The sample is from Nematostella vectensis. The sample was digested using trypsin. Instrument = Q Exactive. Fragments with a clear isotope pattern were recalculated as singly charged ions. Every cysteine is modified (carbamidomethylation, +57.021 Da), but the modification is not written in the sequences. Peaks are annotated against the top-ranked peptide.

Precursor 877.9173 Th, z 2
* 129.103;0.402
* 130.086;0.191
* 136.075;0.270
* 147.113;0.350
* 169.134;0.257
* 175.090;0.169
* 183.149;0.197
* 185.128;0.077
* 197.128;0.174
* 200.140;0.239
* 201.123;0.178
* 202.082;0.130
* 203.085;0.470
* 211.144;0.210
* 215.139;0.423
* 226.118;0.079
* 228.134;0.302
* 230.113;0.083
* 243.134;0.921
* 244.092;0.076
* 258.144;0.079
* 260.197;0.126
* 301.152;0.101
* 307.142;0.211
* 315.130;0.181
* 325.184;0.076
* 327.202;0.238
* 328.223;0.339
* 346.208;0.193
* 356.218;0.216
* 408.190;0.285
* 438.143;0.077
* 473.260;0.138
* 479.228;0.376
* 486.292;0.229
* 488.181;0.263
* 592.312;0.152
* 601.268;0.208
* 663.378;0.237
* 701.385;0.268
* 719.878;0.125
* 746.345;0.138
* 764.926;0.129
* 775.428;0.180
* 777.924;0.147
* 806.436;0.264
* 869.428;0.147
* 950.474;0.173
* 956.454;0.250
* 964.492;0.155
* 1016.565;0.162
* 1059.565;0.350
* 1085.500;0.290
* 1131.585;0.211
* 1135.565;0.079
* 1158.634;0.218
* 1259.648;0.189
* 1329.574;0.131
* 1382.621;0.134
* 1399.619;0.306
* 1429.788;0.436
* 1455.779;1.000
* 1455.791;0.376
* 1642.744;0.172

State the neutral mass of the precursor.
First m/z − 1.00728, then × 2: 1753.820 Da.

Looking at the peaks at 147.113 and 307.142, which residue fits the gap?
The gap equals 160.029 and corresponds to cysteine (C) with carbamidomethylation, which has a residue mass of 160.031.

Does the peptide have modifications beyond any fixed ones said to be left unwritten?
No, none.

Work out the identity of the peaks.
  129.10 y1-H2O
  130.09 y1-NH3
  136.08 imm Y
  147.11 y1
  215.14 a2
  243.13 b2
  307.14 y2
  315.13 int ADQ
  328.22 a3
  356.22 b3
  408.19 y3
  479.23 y4
  592.31 y5
  869.43 y7
  956.45 y8
  1085.50 y9
  1399.62 y12

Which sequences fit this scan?
IELADQESNYLATCK (very strong)

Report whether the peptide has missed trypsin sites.
There are none.